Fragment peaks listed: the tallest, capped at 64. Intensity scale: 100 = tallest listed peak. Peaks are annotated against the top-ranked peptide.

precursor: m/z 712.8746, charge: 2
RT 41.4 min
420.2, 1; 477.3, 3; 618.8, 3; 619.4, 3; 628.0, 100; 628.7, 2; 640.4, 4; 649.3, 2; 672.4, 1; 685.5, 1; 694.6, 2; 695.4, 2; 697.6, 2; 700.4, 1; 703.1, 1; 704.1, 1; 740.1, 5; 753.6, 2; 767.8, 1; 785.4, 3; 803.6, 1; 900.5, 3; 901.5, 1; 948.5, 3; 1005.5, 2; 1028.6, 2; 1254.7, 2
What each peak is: y11^2 at 628.0, y6 at 640.4, y8 at 900.5, y11-18^2 at 618.8, y5 at 477.3, b7 at 785.4, b8 at 948.5, y7 at 753.6, y9 at 1028.6, b9 at 1005.5, b6 at 672.4, y4 at 420.2, y8 isotope at 901.5
Rank 1: GLPEQFLYGTATK - 99%
Modifications: none | Chemical formula: C66H101N15O20 | Calculated monoisotopic mass: 1423.7347 Da | Precursor error: -0.1 ppm | Matched intensity: 83% | Bond coverage: 7 of 12 | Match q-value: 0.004 | Taxon: Homo sapiens | Measured neutral mass: 1423.735 Da | Peptide ends: one end was not made by the enzyme | Residues whose order the peaks leave open: G1-L2, P3-E4, T10-K13

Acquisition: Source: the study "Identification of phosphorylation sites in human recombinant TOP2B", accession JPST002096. The sample analysed here came from Homo sapiens. Sample conditions: strain: HEK293 (protein source); material: recombinant deubiquitinated TOP2B protein, gel band; treatment: none (ERK storage buffer); method: nano C18 LC-MS/MS, LTQ-Orbitrap Velos Pro, CID top-10. Protease used: trypsin. Fragmented using CID. Low-resolution MS/MS; allow 0.5 m/z on fragment masses.